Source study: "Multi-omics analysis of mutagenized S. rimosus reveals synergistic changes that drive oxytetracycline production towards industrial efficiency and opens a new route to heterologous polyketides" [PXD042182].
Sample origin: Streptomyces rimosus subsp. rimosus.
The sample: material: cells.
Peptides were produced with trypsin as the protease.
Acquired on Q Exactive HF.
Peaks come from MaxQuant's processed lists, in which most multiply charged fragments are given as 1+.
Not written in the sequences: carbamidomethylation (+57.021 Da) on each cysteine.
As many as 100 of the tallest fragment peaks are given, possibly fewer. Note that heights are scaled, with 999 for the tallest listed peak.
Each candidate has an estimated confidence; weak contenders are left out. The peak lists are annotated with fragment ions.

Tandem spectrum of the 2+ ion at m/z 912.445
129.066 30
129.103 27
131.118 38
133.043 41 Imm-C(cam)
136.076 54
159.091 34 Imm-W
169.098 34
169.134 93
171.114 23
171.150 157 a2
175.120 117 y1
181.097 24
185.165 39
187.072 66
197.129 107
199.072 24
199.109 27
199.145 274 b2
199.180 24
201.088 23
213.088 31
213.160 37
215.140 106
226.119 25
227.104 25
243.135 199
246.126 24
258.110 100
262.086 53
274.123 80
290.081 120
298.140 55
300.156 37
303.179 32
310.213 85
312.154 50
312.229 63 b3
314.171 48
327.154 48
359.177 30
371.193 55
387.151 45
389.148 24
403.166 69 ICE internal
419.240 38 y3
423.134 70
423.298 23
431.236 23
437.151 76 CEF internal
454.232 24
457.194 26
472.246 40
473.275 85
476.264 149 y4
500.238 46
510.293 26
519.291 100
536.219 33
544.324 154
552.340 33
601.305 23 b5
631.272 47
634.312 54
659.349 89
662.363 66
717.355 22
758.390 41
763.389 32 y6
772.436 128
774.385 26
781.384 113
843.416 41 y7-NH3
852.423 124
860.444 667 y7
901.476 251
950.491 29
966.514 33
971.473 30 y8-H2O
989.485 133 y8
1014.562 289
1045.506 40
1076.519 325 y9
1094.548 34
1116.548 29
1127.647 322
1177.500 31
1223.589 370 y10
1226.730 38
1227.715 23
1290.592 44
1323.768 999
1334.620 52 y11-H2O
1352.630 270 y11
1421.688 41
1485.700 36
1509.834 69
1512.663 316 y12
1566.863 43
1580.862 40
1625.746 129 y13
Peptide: VVICEFSEPTWGPFR [almost certain, 99%]
Modified residues: only the fixed ones
Monoisotopic mass: 1822.8712 Da
Share of listed intensity explained: 37%
Bonds covered: 11 of 14
From protein: Demethylmenaquinone methyltransferase (ubiE3, A0ABY3Z3B0)
Protein's organism: Streptomyces rimosus
Measured neutral mass: 1822.875 Da
Stretches of unproven order: T10-W11, P13-F14